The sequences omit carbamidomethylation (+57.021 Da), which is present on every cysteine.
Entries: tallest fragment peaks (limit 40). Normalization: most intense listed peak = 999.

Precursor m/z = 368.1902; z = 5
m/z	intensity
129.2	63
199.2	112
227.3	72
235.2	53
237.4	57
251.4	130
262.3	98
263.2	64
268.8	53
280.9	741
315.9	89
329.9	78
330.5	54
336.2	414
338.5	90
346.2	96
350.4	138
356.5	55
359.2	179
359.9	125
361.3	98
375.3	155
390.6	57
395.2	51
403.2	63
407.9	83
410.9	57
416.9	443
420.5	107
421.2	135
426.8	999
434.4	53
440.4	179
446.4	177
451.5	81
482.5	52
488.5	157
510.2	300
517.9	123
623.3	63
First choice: HLIHESDSDKDGKLSR (0.99)
Mods: none
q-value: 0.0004
Source protein: Reticulocalbin-3 (CGI_10008850, K1PH89)
Position in protein: 363-378
Species: Magallana gigas
Observed mass: 1835.915 Da
Order taken from the database: H1-H4, S6-D7, S8-D9, G12-K13, S15-R16
Peaks accounted for:
262.3: y2
375.3: y3
280.9: y5^2
338.5: y6^2
446.4: y12^3
315.9: b5^2
416.9: b7^2
517.9: b9^2
426.8: b11^3
488.5: b13^3
251.4: b2 or b4^2
336.2: y9^3 or a3

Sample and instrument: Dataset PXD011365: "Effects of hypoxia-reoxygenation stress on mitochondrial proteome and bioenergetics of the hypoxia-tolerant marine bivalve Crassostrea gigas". The sample is from Magallana gigas. The sample: material: gill mitochondria; extract: phosphoprotein-enriched mitochondrial proteins. The digest was prepared with trypsin. Fragmented using CID. Fragment m/z values are accurate only to about 0.5.